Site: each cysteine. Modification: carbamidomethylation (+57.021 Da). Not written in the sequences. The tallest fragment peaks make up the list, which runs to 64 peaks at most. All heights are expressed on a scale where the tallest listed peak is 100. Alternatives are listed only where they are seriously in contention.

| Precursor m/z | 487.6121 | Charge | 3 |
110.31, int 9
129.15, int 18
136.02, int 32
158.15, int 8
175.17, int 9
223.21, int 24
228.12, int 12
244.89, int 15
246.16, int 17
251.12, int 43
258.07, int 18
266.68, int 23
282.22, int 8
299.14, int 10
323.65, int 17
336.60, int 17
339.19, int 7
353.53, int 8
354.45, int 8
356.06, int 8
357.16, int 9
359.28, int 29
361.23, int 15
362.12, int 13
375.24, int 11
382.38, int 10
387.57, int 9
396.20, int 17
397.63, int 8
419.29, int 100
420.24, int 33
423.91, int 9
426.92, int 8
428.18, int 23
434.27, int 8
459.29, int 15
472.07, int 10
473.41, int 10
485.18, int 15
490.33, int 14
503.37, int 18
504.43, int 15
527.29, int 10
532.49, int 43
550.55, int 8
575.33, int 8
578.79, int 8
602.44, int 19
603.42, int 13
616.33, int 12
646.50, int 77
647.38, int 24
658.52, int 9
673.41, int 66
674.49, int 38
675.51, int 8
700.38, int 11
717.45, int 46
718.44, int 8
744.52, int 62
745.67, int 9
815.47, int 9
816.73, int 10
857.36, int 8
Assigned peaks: y2 +VK at 246.16 | y3 +E at 375.24 | y4 +Q at 503.37 | y5 +I at 616.33 | y6 +G at 673.41 | y7 +A at 744.52 | y8 +A at 815.47 | b2 +HL at 251.12 | b4 +PA at 419.29 | b5 +I at 532.49 | b5 2+ at 266.68 | b6 +N at 646.50 | b7 +A at 717.45 | b7 2+ at 359.28 | y1-H2O at 129.15 | a2 at 223.21 | b4 13C at 420.24 | b6 13C at 647.38 | y6 13C at 674.49 | b7 13C at 718.44 | y7 13C at 745.67
Best hit: HLPAINAAGIQEVK, probability 99%
PTMs: none
Molecular formula: C65H109N19O19
Monoisotopic mass: 1459.8147 Da
Error: -0.2 ppm
Intensity explained: 59%
Stretches of unproven order: H1-L2, P3-A4, V13-K14

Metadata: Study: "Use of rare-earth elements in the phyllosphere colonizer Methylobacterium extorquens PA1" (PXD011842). The sample was taken from Methylorubrum extorquens PA1. Recorded for this sample: strain: PA1; material: bacterial cells; setting: in planta (Arabidopsis thaliana phyllosphere). The proteins underwent trypsin digestion. Note that the data were acquired on Orbitrap Fusion with HCD fragmentation. Fragment masses are of low resolution, good to about 0.5 m/z.